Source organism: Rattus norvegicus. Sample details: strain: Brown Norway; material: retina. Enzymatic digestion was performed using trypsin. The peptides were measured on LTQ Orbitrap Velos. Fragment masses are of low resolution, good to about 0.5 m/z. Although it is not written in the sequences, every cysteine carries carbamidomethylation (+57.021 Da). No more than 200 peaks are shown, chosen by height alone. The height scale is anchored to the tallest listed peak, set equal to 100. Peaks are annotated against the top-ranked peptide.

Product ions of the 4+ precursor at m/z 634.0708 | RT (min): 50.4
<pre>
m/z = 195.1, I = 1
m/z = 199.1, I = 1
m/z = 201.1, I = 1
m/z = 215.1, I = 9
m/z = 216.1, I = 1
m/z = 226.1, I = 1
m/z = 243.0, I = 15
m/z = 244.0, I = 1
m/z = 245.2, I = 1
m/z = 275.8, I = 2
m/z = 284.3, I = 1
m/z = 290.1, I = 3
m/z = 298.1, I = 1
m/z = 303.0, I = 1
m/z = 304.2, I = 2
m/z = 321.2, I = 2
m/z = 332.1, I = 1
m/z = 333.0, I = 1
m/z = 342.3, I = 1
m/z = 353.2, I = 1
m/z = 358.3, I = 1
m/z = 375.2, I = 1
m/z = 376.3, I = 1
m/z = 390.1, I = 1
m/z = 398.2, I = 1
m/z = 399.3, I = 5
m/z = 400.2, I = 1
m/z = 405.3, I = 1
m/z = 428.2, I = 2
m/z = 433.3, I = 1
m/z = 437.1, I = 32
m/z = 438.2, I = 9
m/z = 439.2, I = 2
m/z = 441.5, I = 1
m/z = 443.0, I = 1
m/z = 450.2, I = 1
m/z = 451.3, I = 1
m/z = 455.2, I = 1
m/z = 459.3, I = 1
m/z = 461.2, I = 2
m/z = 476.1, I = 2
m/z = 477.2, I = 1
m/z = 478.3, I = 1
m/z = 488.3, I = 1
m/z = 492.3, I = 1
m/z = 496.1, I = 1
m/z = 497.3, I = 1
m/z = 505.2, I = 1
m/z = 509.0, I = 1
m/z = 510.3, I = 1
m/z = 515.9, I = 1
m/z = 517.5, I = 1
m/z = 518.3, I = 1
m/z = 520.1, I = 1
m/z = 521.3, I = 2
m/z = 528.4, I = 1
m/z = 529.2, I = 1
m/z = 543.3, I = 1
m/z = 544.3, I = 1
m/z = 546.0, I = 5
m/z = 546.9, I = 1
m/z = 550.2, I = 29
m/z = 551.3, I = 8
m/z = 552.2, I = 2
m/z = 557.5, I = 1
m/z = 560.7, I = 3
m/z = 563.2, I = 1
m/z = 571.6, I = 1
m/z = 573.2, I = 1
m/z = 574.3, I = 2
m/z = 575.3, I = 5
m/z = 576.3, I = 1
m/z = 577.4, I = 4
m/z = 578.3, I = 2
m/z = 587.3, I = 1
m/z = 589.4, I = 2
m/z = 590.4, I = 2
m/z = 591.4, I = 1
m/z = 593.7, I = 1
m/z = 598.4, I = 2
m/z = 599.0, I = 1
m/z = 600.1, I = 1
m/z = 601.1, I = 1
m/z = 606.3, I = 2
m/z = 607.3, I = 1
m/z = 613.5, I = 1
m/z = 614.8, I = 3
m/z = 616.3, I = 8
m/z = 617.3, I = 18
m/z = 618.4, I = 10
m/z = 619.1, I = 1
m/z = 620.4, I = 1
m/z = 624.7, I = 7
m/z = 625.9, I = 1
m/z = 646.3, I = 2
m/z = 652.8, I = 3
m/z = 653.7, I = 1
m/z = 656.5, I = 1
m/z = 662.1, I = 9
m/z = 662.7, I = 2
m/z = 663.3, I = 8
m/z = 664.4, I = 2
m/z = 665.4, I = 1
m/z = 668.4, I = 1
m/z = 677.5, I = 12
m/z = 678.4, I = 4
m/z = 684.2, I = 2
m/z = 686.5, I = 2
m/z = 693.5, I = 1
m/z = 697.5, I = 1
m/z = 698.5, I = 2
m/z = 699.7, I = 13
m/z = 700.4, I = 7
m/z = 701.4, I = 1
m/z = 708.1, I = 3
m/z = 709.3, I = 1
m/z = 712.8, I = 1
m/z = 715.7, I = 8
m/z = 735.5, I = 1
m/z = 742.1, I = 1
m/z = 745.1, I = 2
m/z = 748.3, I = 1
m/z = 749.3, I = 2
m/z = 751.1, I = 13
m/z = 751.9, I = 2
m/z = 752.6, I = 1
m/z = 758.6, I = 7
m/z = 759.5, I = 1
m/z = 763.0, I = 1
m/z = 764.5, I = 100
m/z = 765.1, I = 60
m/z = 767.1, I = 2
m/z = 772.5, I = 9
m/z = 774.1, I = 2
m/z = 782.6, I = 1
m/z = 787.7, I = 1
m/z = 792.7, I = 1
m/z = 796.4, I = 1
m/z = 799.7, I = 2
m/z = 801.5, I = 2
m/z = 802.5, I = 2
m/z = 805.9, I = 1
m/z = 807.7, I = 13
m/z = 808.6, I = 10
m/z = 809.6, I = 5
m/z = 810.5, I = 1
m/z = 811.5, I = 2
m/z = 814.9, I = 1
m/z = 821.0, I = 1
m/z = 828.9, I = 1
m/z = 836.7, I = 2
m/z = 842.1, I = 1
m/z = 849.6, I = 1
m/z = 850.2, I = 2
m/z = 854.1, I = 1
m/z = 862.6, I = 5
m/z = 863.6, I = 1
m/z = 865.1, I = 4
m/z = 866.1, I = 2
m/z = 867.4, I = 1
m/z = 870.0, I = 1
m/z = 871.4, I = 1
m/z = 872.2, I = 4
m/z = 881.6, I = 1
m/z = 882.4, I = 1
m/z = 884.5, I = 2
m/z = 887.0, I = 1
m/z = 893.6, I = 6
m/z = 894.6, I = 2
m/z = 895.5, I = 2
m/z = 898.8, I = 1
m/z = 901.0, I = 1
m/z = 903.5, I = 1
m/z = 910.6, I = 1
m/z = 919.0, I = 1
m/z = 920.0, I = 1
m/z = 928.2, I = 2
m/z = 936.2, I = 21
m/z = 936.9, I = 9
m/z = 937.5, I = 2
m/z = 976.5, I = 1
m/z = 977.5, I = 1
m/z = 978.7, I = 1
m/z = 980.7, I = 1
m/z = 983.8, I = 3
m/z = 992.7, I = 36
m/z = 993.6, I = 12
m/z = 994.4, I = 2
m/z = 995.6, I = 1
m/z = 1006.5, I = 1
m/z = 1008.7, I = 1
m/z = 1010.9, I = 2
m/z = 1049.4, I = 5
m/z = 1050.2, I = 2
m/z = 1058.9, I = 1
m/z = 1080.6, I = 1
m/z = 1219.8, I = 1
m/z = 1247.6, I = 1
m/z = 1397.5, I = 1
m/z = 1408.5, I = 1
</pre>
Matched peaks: 290.1 y2 +DR, 437.1 y3 +F, 550.2 y4 +L, 663.3 y5 +L, 708.1 y11^2, 772.5 y12^2 +E, 715.7 y17^3, 764.5 y18^3 +F, 807.7 y19^3 +E, 243.0 b2 +IE, 624.7 b10^2, 698.5 b11^2 +F, 936.2 b15^2, 992.7 b16^2 +L, 662.1 b16^3, 215.1 a2, 577.4 a5, 699.7 b17^3 or y11-NH3^2, 438.2 y3 13C, 551.3 y4 13C, 664.4 y5 13C
Potential peptides:
#1 IEFSKEQQEEFKEAFLLFDR: 99%
Theoretical neutral mass: 2532.2537 Da
Error: +0.2 ppm
Share of listed intensity explained: 45%
Protein's organism: Rattus norvegicus
Measured neutral mass: 2532.254 Da
Order taken from the database: S4-Q8, K12-F15, D19-R20